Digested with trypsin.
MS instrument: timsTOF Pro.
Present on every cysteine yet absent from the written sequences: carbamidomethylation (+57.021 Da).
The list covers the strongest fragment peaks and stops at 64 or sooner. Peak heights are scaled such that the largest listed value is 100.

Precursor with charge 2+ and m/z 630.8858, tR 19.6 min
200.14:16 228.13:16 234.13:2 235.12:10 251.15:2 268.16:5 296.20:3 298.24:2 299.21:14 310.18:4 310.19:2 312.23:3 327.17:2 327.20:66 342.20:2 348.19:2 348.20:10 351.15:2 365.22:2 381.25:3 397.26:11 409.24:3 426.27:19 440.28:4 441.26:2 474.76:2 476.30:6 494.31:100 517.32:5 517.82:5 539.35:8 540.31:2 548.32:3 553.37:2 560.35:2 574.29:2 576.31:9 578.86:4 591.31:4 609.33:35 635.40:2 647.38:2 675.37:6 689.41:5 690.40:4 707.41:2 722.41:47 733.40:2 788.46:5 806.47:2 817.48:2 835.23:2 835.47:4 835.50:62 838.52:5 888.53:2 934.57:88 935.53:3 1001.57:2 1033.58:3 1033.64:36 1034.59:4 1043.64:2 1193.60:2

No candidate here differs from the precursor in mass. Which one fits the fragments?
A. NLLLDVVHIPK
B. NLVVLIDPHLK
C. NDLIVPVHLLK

Result: B, NLVVLIDPHLK. Matched b and y ion counts: 4 for A, 13 for B and 1 for C.

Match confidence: firm, 99%
Peak labels: a2 200.14, b2 228.13, internal PH 235.12, internal HL 251.15, a3 299.21, b3-NH3 310.18, internal LVV 312.23, b3 327.20, internal LID 342.20, internal PHL 348.20, y3 397.26, b4-NH3 409.24, b4 426.27, y4-H2O 476.30, y4 494.31, y9²⁺ 517.32, y9²⁺ iso1 517.82, b5 539.35, y5 609.33, b6-NH3 635.40, y6 722.41, y7-H2O 817.48, y7 835.50, y8 934.57, b9 1001.57, y9 1033.64